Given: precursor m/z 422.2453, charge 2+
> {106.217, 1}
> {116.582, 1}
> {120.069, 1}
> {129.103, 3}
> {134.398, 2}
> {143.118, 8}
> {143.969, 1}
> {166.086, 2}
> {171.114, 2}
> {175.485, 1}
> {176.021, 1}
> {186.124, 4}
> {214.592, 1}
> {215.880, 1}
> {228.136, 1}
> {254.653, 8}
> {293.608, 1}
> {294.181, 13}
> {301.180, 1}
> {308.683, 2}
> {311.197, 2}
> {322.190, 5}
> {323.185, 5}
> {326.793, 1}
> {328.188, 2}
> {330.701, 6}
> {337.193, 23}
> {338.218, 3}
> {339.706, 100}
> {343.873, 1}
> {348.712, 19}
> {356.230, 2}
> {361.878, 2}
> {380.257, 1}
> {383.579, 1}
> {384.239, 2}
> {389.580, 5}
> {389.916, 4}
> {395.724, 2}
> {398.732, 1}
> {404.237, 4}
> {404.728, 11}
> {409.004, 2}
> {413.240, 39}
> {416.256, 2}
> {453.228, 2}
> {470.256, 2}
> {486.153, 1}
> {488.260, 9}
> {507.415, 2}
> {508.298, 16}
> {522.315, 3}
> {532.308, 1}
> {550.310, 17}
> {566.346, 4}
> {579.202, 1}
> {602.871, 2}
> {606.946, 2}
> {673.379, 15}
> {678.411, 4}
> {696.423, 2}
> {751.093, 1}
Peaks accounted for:
y1 +F	166.09
y2 +K	294.18
y4 +GH	488.26
y5++ +K	308.68
y6 +G	673.38
y6++	337.19
b2 +GL	171.11
b3 +G	228.14
b4 +K	356.23
b6 +GH	550.31
b7 +K	678.41
b7++	339.71
b4-H2O	338.22
b7-H2O++	330.70
a2	143.12
a6	522.32
parent-H2O++	413.24
GK internal	186.12
KGH internal	323.19
Match: GLGKGHKF
Reliability: 98%
Mods: none | Elemental formula: C39H62N12O9 | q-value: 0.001 | Neutral mass: 842.476 Da | Residues whose order the peaks leave open: G1-L2, G5-H6

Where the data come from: Sample from Homo sapiens. Recorded for this sample: material: peripheral blood mononuclear cells; clinical group: acute myeloid leukemia; extract: HLA-bound peptides (immunoprecipitation). The analysis was done without digesting the sample with a protease. Fragmentation by CID.